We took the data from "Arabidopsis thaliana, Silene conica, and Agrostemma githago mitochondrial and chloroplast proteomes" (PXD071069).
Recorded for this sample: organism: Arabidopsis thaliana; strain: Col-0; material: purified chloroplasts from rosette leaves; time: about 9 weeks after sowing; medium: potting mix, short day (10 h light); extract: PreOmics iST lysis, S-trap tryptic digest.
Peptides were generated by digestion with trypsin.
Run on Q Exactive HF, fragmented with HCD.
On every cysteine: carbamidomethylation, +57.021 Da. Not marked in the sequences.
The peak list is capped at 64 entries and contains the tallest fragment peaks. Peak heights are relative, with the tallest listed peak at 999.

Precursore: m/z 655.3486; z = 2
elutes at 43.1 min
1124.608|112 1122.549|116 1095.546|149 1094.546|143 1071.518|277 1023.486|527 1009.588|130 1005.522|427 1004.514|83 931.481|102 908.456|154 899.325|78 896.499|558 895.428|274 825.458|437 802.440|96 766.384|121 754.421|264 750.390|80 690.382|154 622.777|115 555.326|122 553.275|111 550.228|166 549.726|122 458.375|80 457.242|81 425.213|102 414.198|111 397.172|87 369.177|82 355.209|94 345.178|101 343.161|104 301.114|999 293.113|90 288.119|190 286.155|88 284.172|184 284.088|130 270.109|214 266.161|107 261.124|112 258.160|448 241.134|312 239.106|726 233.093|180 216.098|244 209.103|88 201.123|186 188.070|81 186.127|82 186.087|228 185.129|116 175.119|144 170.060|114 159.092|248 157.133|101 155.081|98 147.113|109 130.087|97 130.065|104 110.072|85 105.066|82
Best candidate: ANDLAAAQSLAHK
Reliability: almost certain
Other contenders: none found
Modified residues: none
Chemical formula: C55H92N18O19
Matched intensity: 34%
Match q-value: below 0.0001
Observed mass: 1308.683 Da
Order taken from the database: A1-N2, A7-Q8, S9-L10
Identified fragments:
ion	m/z
b3	301.11
y9	896.50
y8	825.46
y7	754.42
b2	186.09
y2	284.17
b3-17	284.09
y10	1009.59
y5	555.33
y11	1124.61
b4	414.20
y1	147.11
y2-18	266.16
NDL internal	343.16
y1-17	130.09
y3	355.21
b4-17	397.17
imm(H)	110.07
Probably mixed in: WVQENVQSYR (2+, m/z 654.82): y1 175.12, b2 286.16, y3 425.21, y4 553.28, y6 766.38, y7 895.43, y8 1023.49, y9 1122.55